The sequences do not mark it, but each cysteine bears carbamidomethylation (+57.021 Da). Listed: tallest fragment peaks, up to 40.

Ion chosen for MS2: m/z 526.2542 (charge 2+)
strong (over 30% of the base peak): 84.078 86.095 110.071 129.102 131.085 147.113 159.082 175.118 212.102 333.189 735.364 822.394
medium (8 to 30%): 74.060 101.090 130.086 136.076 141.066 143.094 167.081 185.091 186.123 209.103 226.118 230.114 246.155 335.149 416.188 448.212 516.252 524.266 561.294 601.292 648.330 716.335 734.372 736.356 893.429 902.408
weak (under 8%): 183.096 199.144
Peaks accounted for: Imm-L/I = 86.10, b2-18 = 141.07, y1 = 175.12, b3-18 = 212.10, b3 = 230.11, y2 = 246.16, y3 = 333.19, y4 = 448.21, y5 = 561.29, y6 = 648.33, y7 = 735.36, y8 = 822.39, y9 = 893.43
Best hit: ASASSSLDSAR
P(correct): 99%
Chemical formula: C40H70N14O19; Theoretical neutral mass: 1050.4942 Da; Mass error: -0.3 ppm; Bond coverage: 9 of 10; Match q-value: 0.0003; Order taken from the database: A1-S2

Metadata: The sample was obtained from Musa AAB Group. Sample details: material: fruit pulp; extract: phenol extraction, ammonium acetate precipitation, tryptic digest. Proteolytic enzyme: trypsin. For these measurements the instrument was Q Exactive.